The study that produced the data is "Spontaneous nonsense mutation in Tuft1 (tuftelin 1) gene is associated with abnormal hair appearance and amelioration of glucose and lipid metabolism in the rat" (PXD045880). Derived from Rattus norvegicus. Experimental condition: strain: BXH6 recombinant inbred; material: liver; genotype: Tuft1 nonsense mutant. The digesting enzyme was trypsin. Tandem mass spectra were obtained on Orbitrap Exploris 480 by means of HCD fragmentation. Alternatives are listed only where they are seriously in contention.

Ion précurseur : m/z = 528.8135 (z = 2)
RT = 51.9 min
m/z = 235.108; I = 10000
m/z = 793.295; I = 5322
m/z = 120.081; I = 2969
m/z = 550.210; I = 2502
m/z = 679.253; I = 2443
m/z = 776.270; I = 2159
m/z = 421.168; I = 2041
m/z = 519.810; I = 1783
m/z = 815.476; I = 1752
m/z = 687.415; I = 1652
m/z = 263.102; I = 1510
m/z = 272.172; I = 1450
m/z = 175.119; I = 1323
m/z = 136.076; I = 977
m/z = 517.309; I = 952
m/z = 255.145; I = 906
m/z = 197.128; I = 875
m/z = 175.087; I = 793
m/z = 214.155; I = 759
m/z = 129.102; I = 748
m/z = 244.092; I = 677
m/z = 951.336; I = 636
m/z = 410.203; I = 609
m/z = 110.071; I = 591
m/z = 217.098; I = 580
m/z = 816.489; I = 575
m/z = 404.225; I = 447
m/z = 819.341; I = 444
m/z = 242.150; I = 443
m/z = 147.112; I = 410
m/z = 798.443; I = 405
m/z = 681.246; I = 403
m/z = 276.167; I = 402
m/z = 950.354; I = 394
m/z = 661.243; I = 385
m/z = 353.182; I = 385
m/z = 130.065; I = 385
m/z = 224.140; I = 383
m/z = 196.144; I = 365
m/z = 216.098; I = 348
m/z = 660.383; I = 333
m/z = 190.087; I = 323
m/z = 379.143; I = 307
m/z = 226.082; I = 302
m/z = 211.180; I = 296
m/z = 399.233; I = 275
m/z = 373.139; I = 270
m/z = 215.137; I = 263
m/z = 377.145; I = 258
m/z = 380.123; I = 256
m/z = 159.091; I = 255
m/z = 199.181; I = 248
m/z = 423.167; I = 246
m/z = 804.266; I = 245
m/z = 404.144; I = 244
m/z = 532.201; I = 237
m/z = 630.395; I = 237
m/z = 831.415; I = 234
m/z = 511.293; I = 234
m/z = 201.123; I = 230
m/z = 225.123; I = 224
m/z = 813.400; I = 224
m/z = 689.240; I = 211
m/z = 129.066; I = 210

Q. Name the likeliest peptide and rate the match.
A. {"QLQGLLQTR": 0.99}

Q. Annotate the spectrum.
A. [(519.810, "parent-18^2+"), (815.476, "y7"), (687.415, "y6"), (175.119, "y1"), (517.309, "y4"), (214.155, "a2"), (410.203, "b4-17"), (404.225, "y3"), (242.150, "b2"), (798.443, "y7-17"), (276.167, "y2"), (353.182, "b3-17"), (224.140, "b2-18"), (399.233, "y7-18^2+"), (630.395, "y5"), (225.123, "b2-17")]
Looks chimeric with: DFNEEC(+45.99)PR, charge 2, m/z 528.20; its peaks: b2 263.102, y2 272.172, b3 377.145, y3 421.168, y4 550.210, y5 679.253, y6 793.295